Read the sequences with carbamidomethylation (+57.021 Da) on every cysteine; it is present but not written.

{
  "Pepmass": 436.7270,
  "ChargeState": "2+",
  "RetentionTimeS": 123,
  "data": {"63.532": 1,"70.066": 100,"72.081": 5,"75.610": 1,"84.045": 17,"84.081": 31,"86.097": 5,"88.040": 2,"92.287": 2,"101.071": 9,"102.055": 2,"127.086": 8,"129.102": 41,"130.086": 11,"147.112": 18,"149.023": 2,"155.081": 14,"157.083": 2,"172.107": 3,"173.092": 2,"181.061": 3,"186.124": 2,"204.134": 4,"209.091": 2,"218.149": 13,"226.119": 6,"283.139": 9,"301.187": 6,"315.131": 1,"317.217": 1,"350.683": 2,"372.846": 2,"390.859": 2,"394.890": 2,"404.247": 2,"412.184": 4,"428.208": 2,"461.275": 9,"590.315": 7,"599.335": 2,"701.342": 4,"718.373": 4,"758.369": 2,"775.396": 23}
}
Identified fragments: 147.112 y1, 218.149 y2, 718.373 y6, 775.396 y7, 155.081 b2, 129.102 y1-18, 130.086 y1-17, 701.342 y6-17, 350.683 y6-18^2, 758.369 y7-17, 127.086 a2, 70.066 P immonium, 84.045 E-18 immonium, 84.081 K-17 immonium, 88.040 D immonium, 101.071 Q immonium, 102.055 E immonium
Peptide matches:
#1 PGDKQEAK: probable
Modifications: none; Molecular formula: C36H61N11O14; Calculated monoisotopic mass: 871.4399 Da; Precursor mass error: -0.6 ppm; Matched intensity: 78%; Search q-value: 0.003; Source protein: Leucine-rich repeat-containing protein 46 (Lrrc46, Q6AXZ2); Residues: 2-9

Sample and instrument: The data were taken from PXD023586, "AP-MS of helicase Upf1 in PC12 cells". Taxon: Rattus norvegicus. Affinity purification mass spectrometry identified proteins co-immunoprecipitating with the RNA helicase Upf1 in rat PC12 cells, to find partners with endonuclease activity involved in 3' UTR cleavage of axonal transcripts. Each run holds a Upf1 IP (heavy 18O) mixed with a control IgG IP (light 16O). Cells were naive or NGF-differentiated, with three biological IP replicates and two injections each. Sample conditions: strain: PC12; material: cells; treatment: none (naive); extract: immunoprecipitate, on-bead tryptic digest; mixed pair: Upf1 IP (heavy 18O) and IgG control IP (light 16O). Protease used: trypsin. Recorded with HCD fragmentation (instrument: Q Exactive).